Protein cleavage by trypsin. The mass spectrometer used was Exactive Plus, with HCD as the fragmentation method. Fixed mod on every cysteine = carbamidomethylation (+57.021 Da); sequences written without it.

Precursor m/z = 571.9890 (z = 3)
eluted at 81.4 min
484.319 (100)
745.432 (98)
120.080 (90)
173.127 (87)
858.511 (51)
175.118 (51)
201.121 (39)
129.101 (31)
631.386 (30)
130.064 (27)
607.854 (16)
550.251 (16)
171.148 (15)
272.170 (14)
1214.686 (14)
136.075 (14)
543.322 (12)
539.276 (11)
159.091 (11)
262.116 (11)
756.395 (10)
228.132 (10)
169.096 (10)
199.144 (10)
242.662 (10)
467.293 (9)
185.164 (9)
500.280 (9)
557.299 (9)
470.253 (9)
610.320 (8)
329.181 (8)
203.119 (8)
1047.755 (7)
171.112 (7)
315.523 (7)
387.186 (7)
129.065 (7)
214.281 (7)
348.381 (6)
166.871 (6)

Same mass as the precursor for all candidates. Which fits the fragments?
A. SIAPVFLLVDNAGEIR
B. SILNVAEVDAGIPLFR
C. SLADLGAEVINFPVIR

Answer: C

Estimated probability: 0.99
Assigned peaks: {"120.080": "immonium F", "129.065": "int(GA)", "171.112": "int(LG)", "173.127": "a2", "175.118": "y1", "201.121": "b2", "228.132": "int(IN)", "242.662": "y4(2+)", "262.116": "int(NF)", "387.186": "b4", "467.293": "y4-NH3", "484.319": "y4", "500.280": "b5", "539.276": "b6-H2O", "557.299": "b6", "607.854": "y11(2+)", "610.320": "b7-H2O", "631.386": "y5", "745.432": "y6", "858.511": "y7", "1214.686": "y11"}